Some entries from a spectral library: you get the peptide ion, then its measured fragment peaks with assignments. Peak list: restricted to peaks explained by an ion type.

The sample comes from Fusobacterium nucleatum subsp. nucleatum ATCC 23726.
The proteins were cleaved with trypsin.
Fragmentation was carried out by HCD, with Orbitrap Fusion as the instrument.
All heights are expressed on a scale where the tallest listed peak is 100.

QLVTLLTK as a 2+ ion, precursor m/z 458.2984
101.071 | 26 [a1]; 129.102 | 54 [y1-H2O]; 130.086 | 45 [y1-NH3]; 147.113 | 100 [y1]; 214.155 | 30 [a2]; 224.140 | 34 [b2-H2O];
230.150 | 17 [y2-H2O]; 248.161 | 79 [y2]; 361.245 | 34 [y3]; 424.256 | 23 [b4-H2O]; 474.330 | 22 [y4]; 537.340 | 27 [b5-H2O];
575.377 | 38 [y5]; 674.446 | 18 [y6]
Chance of being right: 99%

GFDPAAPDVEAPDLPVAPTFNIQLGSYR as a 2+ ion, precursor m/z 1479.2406
169.097 | 36 [int(PA)]; 175.119 | 12 [y1]; 213.087 | 62 [int(DP)]; 240.135 | 38 [int(PAA)]; 284.125 | 35 [int(DPA)]; 300.156 | 12 [int(VEA)];
312.156 | 41 [int(PDV)]; 320.125 | 17 [b3]; 326.172 | 16 [int(PDL)]; 355.162 | 12 [int(DPAA)]; 417.178 | 16 [b4]; 441.200 | 41 [int(PDVE)];
452.215 | 21 [int(PAAPD)]; 482.237 | 27 [y4]; 488.215 | 16 [b5]; 512.237 | 52 [int(PDVEA)]; 559.253 | 62 [b6]; 595.322 | 19 [y5];
723.379 | 23 [y6]; 836.465 | 11 [y7]; 950.508 | 19 [y8]; 1295.677 | 100 [y11]; 1366.715 | 46 [y12]; 1562.836 | 92 [y14];
1675.922 | 31 [y15]; 1888.000 | 35 [y17]
Chance of being right: 99%

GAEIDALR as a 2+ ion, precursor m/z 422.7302
101.071 | 67 [a2]; 102.055 | 49 [imm(E)]; 129.066 | 69 [b2]; 158.093 | 14 [y1-NH3]; 175.119 | 68 [y1]; 187.072 | 10 [int(DA)];
258.109 | 14 [b3]; 271.177 | 21 [y2-NH3]; 288.204 | 18 [y2]; 300.156 | 16 [int(IDA)]; 359.241 | 86 [y3]; 457.242 | 9 [y4-NH3];
474.268 | 100 [y4]; 587.352 | 53 [y5]; 698.384 | 13 [y6-H2O]; 716.395 | 27 [y6]
Chance of being right: 99%